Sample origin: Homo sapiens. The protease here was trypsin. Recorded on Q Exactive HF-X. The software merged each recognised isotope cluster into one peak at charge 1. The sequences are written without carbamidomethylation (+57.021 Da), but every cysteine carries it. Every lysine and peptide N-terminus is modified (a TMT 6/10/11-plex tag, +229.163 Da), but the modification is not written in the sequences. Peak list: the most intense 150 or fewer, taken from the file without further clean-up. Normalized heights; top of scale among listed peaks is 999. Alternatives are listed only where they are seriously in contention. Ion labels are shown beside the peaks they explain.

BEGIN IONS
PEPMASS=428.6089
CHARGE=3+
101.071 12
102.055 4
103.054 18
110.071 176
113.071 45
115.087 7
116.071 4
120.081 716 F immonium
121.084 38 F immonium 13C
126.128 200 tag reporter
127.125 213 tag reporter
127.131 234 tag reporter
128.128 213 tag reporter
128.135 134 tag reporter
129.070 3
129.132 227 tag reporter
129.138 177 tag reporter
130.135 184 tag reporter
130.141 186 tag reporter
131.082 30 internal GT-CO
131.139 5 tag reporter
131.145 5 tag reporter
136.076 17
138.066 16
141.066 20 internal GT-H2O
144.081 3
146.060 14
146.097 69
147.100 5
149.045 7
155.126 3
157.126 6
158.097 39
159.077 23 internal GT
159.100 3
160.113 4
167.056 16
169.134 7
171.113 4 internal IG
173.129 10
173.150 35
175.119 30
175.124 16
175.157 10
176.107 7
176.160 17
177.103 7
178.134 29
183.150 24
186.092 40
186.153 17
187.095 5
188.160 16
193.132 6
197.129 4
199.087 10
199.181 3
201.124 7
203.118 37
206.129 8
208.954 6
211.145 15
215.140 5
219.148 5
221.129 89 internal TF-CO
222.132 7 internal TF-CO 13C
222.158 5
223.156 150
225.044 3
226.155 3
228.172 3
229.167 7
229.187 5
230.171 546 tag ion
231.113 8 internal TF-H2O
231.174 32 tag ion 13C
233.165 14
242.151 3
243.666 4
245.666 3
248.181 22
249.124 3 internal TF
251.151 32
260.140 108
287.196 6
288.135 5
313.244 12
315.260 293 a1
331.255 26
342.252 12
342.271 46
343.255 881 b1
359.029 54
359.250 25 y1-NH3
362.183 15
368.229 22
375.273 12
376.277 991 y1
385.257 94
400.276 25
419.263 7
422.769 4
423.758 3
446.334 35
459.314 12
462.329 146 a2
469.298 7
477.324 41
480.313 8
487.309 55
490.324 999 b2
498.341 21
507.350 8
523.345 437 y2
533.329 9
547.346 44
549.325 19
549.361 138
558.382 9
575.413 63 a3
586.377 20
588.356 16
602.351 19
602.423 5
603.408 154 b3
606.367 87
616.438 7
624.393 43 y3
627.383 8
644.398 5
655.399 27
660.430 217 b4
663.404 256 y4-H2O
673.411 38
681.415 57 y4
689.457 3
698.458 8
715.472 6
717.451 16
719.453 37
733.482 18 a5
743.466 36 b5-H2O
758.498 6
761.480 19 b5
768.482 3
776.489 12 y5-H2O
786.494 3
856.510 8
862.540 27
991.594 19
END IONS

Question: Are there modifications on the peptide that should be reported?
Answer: No modifications to list.

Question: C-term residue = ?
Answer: K = lysine.

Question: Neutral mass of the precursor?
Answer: It comes to 1282.805 Da, via (m/z − 1.00728) × 3.

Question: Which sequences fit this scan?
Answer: IFIGTFK
Match confidence: 99%